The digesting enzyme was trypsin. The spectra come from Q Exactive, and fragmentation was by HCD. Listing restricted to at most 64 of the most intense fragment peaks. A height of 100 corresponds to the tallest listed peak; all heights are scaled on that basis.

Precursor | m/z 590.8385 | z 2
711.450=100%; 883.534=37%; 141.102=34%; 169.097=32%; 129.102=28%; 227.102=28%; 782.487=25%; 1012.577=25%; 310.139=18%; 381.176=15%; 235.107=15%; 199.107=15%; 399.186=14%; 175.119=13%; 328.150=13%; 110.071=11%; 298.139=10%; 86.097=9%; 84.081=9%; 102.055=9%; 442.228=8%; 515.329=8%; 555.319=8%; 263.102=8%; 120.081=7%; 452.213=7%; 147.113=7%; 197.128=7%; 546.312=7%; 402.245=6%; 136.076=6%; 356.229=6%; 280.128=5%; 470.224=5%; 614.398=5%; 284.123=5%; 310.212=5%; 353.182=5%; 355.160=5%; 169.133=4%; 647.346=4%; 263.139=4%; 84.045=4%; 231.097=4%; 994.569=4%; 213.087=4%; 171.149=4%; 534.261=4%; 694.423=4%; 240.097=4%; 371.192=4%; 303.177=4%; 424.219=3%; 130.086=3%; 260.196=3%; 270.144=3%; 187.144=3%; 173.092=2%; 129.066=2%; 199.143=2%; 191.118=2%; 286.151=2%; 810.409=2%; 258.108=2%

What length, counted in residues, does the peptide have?
Peptide length = 11 residues.

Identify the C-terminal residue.
R (arginine).

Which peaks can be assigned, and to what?
175.119 y1, 303.177 y2, 402.245 y3, 515.329 y4, 614.398 y5, 711.450 y6, 356.229 y6^2, 782.487 y7, 883.534 y8, 1012.577 y9, 555.319 y10^2, 169.097 b2, 298.139 b3, 399.186 b4, 470.224 b5, 286.151 y2-NH3, 694.423 y6-NH3, 994.569 y9-H2O, 546.312 y10-H2O^2, 280.128 b3-H2O, 381.176 b4-H2O, 452.213 b5-H2O, 141.102 a2, 270.144 a3, 371.192 a4, 442.228 a5, 169.133 internal PV-CO, 173.092 internal TA, 197.128 internal PV, 199.107 internal PE-CO, 213.087 internal ET-H2O, 227.102 internal PE, 231.097 internal ET, 310.139 internal PET-H2O, 310.212 internal PVI, 328.150 internal PET, 84.045 imm E-H2O, 86.097 imm L/I, 102.055 imm E

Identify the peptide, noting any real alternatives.
APETAPVIVQR
P(correct): 99%
Next best: none close